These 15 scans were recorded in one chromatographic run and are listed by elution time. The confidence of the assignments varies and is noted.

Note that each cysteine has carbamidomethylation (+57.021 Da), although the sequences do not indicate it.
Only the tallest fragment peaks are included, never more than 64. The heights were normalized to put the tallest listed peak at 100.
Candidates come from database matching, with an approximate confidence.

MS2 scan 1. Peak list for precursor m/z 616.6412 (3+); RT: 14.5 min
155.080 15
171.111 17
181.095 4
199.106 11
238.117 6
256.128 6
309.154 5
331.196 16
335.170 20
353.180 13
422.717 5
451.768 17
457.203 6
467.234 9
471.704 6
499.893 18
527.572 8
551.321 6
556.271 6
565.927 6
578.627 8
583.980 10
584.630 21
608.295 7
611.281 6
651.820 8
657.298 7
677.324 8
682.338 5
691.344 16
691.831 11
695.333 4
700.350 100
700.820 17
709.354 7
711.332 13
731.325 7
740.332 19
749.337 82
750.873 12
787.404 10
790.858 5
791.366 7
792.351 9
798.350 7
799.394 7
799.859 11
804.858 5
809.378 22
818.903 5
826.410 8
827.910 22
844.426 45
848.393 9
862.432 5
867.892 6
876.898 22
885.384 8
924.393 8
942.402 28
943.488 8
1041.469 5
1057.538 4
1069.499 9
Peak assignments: -
Match: no confident match

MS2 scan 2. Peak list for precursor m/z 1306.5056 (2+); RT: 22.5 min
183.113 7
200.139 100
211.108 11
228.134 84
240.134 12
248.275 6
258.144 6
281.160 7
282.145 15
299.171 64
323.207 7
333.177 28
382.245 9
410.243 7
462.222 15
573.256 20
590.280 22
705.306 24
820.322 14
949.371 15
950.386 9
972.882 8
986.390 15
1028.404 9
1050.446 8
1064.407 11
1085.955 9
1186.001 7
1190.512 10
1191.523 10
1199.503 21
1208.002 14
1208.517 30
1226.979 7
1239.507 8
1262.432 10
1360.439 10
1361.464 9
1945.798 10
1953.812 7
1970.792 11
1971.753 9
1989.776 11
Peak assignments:
- y3, 333.177
- y4, 462.222
- y5, 590.280
- y6, 705.306
- y7, 820.322
- y8, 949.371
- y9, 1064.407
- y11, 1360.439
- b2, 228.134
- b3, 299.171
- y2-H2O, 258.144
- y5-NH3, 573.256
- b2-NH3, 211.108
- b3-H2O, 281.160
- b3-NH3, 282.145
- b4-NH3, 410.243
- a2, 200.139
- internal-KPGV, 382.245
Match: NLAKPGVTSTS(+79.97)DS(+79.97)EDEDDQEGEK as its M+1 isotope
Confidence in the match: very low
Could also be: NLAKPGVTS(+79.97)TSDS(+79.97)EDEDDQEGEK as its M+1 isotope, very low; NLAKPGVTST(+79.97)SDS(+79.97)EDEDDQEGEK as its M+1 isotope, very low; NLAKPGVT(+79.97)STSDS(+79.97)EDEDDQEGEK as its M+1 isotope, very low

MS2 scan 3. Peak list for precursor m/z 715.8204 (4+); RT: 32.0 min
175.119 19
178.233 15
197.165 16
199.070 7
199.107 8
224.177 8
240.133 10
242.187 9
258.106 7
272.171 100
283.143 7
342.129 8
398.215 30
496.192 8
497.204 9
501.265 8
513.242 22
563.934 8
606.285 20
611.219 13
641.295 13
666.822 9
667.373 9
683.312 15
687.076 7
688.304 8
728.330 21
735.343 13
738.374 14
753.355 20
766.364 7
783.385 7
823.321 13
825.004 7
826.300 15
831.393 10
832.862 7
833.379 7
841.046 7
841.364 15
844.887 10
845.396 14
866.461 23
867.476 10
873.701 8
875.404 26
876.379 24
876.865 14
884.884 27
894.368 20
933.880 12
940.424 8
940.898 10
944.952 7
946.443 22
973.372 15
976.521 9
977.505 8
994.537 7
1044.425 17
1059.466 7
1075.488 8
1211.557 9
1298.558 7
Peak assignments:
- y1, 175.119
- y2, 272.171
- y4, 496.192
- y5, 611.219
- y7, 826.300
- y8, 973.372
- y9, 1044.425
- y16++, 933.880
- y22+++, 873.701
- b2, 242.187
- b6, 738.374
- b7, 866.461
- b8, 994.537
- b14++, 844.887
- b15+++, 606.285
- b21++, 1211.557
- y4-H3PO4, 398.215
- y5-H3PO4, 513.242
- y6-H3PO4, 641.295
- y7-H3PO4, 728.330
- y8-H3PO4, 875.404
- y9-H3PO4, 946.443
- y16-H3PO4++, 884.884
- b2-H2O, 224.177
- b8-H2O, 976.521
- b8-NH3, 977.505
- internal-PED, 342.129
- internal-FYGE, 497.204
- b14++ iso1, 845.396
Match: KIFYGEKQPEDESHQAFSQN(+0.98)GS(+79.97)PR
Confidence in the match: fairly high
Could also be: nothing close
Elemental formula: C121H179N34O45P
Error: +0.8 ppm

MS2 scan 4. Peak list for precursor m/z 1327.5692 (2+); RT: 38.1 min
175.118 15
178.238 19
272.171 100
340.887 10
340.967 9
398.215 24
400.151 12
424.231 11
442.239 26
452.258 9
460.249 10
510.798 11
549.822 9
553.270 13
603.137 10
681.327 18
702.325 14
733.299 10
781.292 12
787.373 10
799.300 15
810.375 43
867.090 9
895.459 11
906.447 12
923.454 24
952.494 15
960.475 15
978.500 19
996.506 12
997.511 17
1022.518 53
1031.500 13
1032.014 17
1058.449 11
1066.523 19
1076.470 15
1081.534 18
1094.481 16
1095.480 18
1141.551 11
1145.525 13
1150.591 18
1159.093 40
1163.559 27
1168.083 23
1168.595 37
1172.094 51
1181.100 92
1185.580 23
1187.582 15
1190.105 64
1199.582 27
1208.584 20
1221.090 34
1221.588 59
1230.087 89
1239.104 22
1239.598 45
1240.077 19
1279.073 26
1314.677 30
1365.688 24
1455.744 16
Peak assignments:
- y1, 175.118
- y2, 272.171
- y7, 799.300
- y10, 1094.481
- b5, 553.270
- b7, 681.327
- b8, 810.375
- b9, 923.454
- b10, 1022.518
- y4-H3PO4, 442.239
- y10-H3PO4, 996.506
- y10-H2O, 1076.470
- a9, 895.459
- y10 iso1, 1095.480
Match: AKTDHGAEIVY(+79.97)KS(+79.97)PVVSGDTS(+79.97)PR
Confidence in the match: low
Could also be: AKTDHGAEIVYKS(+79.97)PVVS(+79.97)GDTS(+79.97)PR, very low; AKTDHGAEIVY(+79.97)KS(+79.97)PVVS(+79.97)GDTSPR, very low

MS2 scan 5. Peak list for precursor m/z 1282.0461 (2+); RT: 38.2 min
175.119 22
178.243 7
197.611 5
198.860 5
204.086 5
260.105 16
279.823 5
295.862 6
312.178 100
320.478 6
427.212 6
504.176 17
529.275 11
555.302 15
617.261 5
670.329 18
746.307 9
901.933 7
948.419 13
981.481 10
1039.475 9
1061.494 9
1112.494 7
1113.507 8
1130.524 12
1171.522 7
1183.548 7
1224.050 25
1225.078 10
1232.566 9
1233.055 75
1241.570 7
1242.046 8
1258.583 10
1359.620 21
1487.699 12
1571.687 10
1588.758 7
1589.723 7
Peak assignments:
- y1, 175.119
- y2, 312.178
- y3, 427.212
- y4, 555.302
- y5, 670.329
- y7, 948.419
- y8, 1061.494
- b2, 260.105
- b4, 504.176
- b5, 617.261
- b6, 746.307
- y9-H2O, 1130.524
- y10-H2O, 1258.583
- y11-H2O, 1359.620
- y13-H3PO4, 1588.758
- y16-H3PO4++, 981.481
- prec-H3PO4++, 1233.055
Match: MQEDIEMT(+79.97)KTQSIYDDKN(+0.98)HR
Confidence in the match: fairly high
Could also be: nothing close
Elemental formula: C102H164N29O42PS2
Error: +0.3 ppm

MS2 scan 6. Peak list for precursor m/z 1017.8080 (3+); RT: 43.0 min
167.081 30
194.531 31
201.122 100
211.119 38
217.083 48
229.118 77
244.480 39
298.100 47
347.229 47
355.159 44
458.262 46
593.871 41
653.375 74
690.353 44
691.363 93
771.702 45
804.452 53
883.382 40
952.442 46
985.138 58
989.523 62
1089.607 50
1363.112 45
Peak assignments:
- y3, 347.229
- y6, 691.363
- y7, 804.452
- y9, 989.523
- b2, 229.118
- y4-NH3, 458.262
- a2, 201.122
Match: VESEES(+79.97)GDEEGKKHGGGGIVANLSEQSLK as its M+1 isotope
Confidence in the match: very low
Could also be: VES(+79.97)EESGDEEGKKHGGGGIVANLSEQSLK as its M+1 isotope, very low

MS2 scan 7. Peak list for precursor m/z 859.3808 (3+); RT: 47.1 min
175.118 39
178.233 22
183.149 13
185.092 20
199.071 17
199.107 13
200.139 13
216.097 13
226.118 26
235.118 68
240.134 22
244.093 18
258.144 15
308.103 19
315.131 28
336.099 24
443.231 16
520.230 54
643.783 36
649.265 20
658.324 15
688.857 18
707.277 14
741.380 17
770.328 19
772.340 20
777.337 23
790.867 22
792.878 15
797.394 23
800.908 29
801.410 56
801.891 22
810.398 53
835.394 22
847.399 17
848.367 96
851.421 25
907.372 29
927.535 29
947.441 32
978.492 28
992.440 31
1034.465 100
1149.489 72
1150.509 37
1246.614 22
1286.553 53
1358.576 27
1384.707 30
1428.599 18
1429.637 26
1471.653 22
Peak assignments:
- y1, 175.118
- y4, 520.230
- y5, 649.265
- y6, 777.337
- y7, 848.367
- y8, 947.441
- y9, 1034.465
- y10, 1149.489
- y11, 1286.553
- y11++, 643.783
- y15++, 835.394
- y18++, 992.440
- b2, 336.099
- b5, 707.277
- b7, 907.372
- y14-NH3++, 770.328
- a2, 308.103
- internal-NE-CO, 216.097
- internal-EK-H2O, 240.134
- internal-NE, 244.093
- internal-EK, 258.144
- internal-NEA, 315.131
Match: (+27.99)-CFEKNEAIQAAHDSVAQEGQCR
Confidence in the match: medium
Could also be: nothing close

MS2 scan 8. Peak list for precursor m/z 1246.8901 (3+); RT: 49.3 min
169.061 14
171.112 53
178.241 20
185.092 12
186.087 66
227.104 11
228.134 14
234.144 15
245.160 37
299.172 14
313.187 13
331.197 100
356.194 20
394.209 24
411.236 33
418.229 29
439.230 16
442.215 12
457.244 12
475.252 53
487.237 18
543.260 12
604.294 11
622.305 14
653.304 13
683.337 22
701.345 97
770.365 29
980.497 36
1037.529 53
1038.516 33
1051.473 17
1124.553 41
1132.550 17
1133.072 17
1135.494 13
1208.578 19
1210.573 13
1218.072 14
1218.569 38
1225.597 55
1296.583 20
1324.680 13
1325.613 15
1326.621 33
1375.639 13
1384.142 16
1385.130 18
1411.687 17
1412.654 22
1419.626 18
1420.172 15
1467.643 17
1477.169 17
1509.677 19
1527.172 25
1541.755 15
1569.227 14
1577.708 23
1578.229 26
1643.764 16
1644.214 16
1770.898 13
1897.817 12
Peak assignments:
- y2, 234.144
- y3, 331.197
- y4, 418.229
- y5, 475.252
- y6, 604.294
- y7, 701.345
- y11, 1135.494
- y15, 1509.677
- b2, 171.112
- b3, 228.134
- b4, 356.194
- b5, 487.237
- y3-H2O, 313.187
- y5-H2O, 457.244
- y7-H2O, 683.337
- y8-H3PO4, 770.365
- y10-H3PO4, 980.497
- y11-H3PO4, 1037.529
- y12-H3PO4, 1124.553
- y13-H3PO4, 1225.597
- y14-H3PO4, 1324.680
- y15-H3PO4, 1411.687
- y24-H3PO4++, 1218.072
- internal-SP, 185.092
- internal-GQ, 186.087
- internal-PE, 227.104
- internal-LGQ, 299.172
- y24-H3PO4++ iso1, 1218.569
Match: GLGQMTTNADTDGDSYKDKTESVTSGPLS(+79.97)PEGSPSK as its M+1 isotope
Confidence in the match: high
Could also be: nothing close
Elemental formula: C150H242N41O66PS

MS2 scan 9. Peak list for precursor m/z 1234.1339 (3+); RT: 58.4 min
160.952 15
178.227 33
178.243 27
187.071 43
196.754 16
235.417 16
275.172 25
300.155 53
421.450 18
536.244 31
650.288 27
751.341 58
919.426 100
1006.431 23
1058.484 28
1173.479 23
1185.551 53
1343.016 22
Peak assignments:
- y3, 275.172
- y5, 536.244
- y6, 650.288
- y7, 751.341
- y9, 919.426
- y11, 1173.479
- b2, 187.071
- b3, 300.155
Match: EGILADCEKETCS(+79.97)PVS(+79.97)EGEEFSS(+79.97)PATNTCGAK
Confidence in the match: very low
Could also be: EGILADCEKETCS(+79.97)PVSEGEEFS(+79.97)S(+79.97)PATNTCGAK, very low; EGILADCEKET(+79.97)CS(+79.97)PVSEGEEFSS(+79.97)PATNTCGAK, very low; EGILADCEKETCS(+79.97)PVS(+79.97)EGEEFS(+79.97)SPATNTCGAK, very low

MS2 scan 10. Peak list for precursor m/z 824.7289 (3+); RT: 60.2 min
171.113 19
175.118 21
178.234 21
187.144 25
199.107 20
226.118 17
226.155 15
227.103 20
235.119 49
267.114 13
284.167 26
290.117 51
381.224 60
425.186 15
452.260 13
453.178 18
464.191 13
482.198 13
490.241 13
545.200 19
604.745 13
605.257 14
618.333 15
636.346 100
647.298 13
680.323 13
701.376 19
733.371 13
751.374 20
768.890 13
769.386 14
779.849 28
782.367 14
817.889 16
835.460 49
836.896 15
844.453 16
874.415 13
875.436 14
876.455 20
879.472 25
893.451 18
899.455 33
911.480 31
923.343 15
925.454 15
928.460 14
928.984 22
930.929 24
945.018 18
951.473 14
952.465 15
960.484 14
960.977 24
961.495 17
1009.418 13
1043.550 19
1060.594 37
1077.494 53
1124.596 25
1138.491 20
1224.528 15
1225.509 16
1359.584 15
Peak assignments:
- y1, 175.118
- y7, 899.455
- y9, 1124.596
- y13++, 782.367
- y14++, 817.889
- y15++, 874.415
- y17++, 960.484
- b3, 290.117
- b4, 453.178
- y7-CH4SO, 835.460
- y13-H3PO4++, 733.371
- y14-H3PO4++, 768.890
- y17-H3PO4++, 911.480
- y17-CH4SO++, 928.460
- y17-H2O++, 951.473
- a4, 425.186
- y14-H3PO4++ iso1, 769.386
- y17++ iso1, 960.977
Match: TGMYVATLAGSQS(+79.97)PKPLMVHM(+15.99)R as its M+1 isotope
Confidence in the match: low
Could also be: TGMYVATLAGS(+79.97)QSPKPLM(+15.99)VHMR as its M+1 isotope, very low; TGMYVATLAGS(+79.97)QSPKPLMVHM(+15.99)R as its M+1 isotope, very low

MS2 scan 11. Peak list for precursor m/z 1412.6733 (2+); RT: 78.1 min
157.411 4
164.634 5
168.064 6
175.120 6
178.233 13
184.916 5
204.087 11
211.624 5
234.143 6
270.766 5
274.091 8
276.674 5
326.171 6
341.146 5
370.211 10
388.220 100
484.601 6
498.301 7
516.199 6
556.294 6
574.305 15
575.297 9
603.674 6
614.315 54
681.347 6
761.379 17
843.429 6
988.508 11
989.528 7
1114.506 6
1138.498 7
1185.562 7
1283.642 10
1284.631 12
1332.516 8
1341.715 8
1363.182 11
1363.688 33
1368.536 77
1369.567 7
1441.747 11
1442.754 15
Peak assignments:
- y2, 234.143
- y4, 388.220
- y6, 614.315
- y7, 761.379
- y9, 988.508
- y13, 1441.747
- b6, 574.305
- b9, 843.429
- b12, 1138.498
- y4-H2O, 370.211
- b6-H2O, 556.294
- b15-H3PO4, 1283.642
- internal-VPE, 326.171
- internal-PEN, 341.146
- y13 iso1, 1442.754
Match: KAVGSMPTAGS(+79.97)AGSVPENLNLFPEPGSK as its M+2 isotope
Confidence in the match: low
Could also be: KAVGSMPTAGSAGS(+79.97)VPENLNLFPEPGSK as its M+2 isotope, very low; KAVGSMPT(+79.97)AGSAGSVPENLNLFPEPGSK as its M+2 isotope, very low

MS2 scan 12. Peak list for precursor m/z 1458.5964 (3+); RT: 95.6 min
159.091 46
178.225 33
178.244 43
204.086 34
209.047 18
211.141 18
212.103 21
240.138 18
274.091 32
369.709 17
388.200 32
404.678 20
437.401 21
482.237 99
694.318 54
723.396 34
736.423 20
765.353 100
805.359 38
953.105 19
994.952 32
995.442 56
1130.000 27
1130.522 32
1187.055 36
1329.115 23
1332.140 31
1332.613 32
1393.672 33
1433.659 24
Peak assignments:
- y4, 482.237
- y6, 694.318
- y7, 765.353
- y19++, 994.952
- y22++, 1130.000
- y26++, 1332.140
- b3-H2O, 212.103
- imm W, 159.091
Match: ATGWWS(+79.97)SDDNLDS(+79.97)DSGFLGGRPPGEPGGPFCLDAPDGSYR as its M+1 isotope
Confidence in the match: very low
Could also be: ATGWWS(+79.97)S(+79.97)DDNLDSDSGFLGGRPPGEPGGPFCLDAPDGSYR as its M+1 isotope, very low; ATGWWSS(+79.97)DDNLDS(+79.97)DSGFLGGRPPGEPGGPFCLDAPDGSYR as its M+1 isotope, very low; AT(+79.97)GWWS(+79.97)SDDNLDSDSGFLGGRPPGEPGGPFCLDAPDGSYR as its M+1 isotope, very low

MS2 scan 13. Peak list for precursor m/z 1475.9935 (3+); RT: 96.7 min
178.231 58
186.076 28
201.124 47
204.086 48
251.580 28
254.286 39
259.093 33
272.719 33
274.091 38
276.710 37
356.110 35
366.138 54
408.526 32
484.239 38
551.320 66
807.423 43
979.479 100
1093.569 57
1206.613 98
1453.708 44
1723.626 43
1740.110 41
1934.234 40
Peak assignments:
- y5, 551.320
- y7, 807.423
- y9, 979.479
- y11, 1206.613
Match: T(+79.97)ASIKPEVALLDTQDMENMSDDDGWEFVNLGDQQSFGIK as its M+2 isotope
Confidence in the match: very low
Could also be: TAS(+79.97)IKPEVALLDTQDMENMSDDDGWEFVNLGDQQSFGIK as its M+2 isotope, very low; TASIKPEVALLDTQDMENMS(+79.97)DDDGWEFVNLGDQQSFGIK as its M+2 isotope, very low; TASIKPEVALLDT(+79.97)QDMENMSDDDGWEFVNLGDQQSFGIK as its M+2 isotope, very low

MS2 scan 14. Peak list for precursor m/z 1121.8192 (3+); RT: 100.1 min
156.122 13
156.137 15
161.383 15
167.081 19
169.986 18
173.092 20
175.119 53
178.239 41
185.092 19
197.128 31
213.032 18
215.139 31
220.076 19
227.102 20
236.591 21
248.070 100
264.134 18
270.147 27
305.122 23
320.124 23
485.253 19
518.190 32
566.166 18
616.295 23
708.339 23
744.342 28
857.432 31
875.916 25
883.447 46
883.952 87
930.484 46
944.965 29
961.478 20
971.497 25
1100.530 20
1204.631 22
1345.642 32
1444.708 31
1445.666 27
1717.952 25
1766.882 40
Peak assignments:
- y1, 175.119
- y3, 485.253
- y4, 616.295
- y5, 744.342
- y6, 857.432
- y14, 1766.882
- y14++, 883.952
- b2, 248.070
- y22-H2O++, 1345.642
- a2, 220.076
- internal-GFD, 320.124
Match: SCLT(+79.97)NGFDVFECSPPKTEN(+0.98)ELLQMFYR
Confidence in the match: low
Could also be: SCLT(+79.97)N(+0.98)GFDVFECSPPKTENELLQMFYR, very low; SCLTNGFDVFECS(+79.97)PPKTENELLQMFYR as its M+1 isotope, very low

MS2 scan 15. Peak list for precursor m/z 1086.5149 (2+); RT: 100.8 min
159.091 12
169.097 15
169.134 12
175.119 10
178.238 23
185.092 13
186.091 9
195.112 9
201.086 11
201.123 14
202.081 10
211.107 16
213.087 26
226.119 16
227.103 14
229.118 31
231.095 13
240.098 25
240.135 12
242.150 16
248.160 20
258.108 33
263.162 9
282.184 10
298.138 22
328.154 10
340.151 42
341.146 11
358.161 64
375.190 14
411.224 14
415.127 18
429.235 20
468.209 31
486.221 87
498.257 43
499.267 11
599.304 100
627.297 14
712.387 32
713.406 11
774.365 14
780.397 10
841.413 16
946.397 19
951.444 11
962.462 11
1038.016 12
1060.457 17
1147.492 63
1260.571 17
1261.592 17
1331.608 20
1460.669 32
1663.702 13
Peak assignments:
- y2, 248.160
- y3, 411.224
- y4, 498.257
- y5, 627.297
- y6, 774.365
- y9, 1060.457
- y10, 1147.492
- y11, 1260.571
- y12, 1331.608
- y13, 1460.669
- b2, 229.118
- b3, 358.161
- b4, 486.221
- b5, 599.304
- b6, 712.387
- b2-H2O, 211.107
- b3-H2O, 340.151
- b4-H2O, 468.209
- a2, 201.123
- internal-EA, 201.086
- internal-SN, 202.081
- internal-TE-H2O, 213.087
- internal-TE, 231.095
- internal-EQ-H2O, 240.098
- internal-QL, 242.150
- internal-EQ, 258.108
Match: (+27.99)-VTEQLIEAISNGDFESYTK
Confidence in the match: fairly high
Could also be: nothing close
Elemental formula: C95H146N22O36
Error: -5.4 ppm

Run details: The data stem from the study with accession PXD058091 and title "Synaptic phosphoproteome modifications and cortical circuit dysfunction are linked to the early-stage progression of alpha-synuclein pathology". Organism(s): Mus musculus. Sample conditions: strain: C57; material: sensorimotor cortex homogenate; treatment: alpha-synuclein preformed fibrils; time: 3 months post-injection; extract: phosphopeptide enrichment (PolyMAC). Protease for the digest: trypsin. Mass spectrometer: Orbitrap Fusion Lumos. Fragmentation method: HCD.